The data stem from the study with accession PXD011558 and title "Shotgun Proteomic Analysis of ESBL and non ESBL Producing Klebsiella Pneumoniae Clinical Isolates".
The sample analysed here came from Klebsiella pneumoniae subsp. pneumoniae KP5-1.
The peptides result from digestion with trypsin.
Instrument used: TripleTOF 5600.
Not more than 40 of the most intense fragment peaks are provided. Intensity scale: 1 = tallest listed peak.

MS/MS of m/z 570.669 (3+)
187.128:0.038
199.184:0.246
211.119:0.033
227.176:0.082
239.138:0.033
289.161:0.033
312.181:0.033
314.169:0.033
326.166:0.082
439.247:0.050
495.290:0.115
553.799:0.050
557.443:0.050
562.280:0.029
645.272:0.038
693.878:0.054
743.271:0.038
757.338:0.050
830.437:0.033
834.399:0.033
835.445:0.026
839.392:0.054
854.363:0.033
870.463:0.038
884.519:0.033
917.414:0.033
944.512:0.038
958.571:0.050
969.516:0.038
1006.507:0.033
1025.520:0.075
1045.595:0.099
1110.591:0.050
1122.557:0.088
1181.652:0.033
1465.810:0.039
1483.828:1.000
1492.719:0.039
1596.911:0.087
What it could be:
1. ILPDLLSKEEIGVGVK, 0.90
PTMs: none
Intensity explained: 60%
Observed mass: 1708.985 Da
Order not fixed by the main ion series: E9-K16
Fragment assignments:
187.128:0.038 = ?
199.184:0.246 = a2
211.119:0.033 = ?
227.176:0.082 = b2
239.138:0.033 = ?
289.161:0.033 = ?
312.181:0.033 = ?
314.169:0.033 = ?
326.166:0.082 = int(LPD)
439.247:0.050 = b4
495.290:0.115 = ?
553.799:0.050 = ?
557.443:0.050 = ?
562.280:0.029 = ?
645.272:0.038 = ?
693.878:0.054 = y13++
743.271:0.038 = ?
757.338:0.050 = ?
830.437:0.033 = y8
834.399:0.033 = ?
835.445:0.026 = ?
839.392:0.054 = ?
854.363:0.033 = ?
870.463:0.038 = ?
884.519:0.033 = ?
917.414:0.033 = ?
944.512:0.038 = ?
958.571:0.050 = y9
969.516:0.038 = ?
1006.507:0.033 = ?
1025.520:0.075 = ?
1045.595:0.099 = y10
1110.591:0.050 = ?
1122.557:0.088 = ?
1181.652:0.033 = ?
1465.810:0.039 = y14-H2O
1483.828:1.000 = y14
1492.719:0.039 = ?
1596.911:0.087 = y15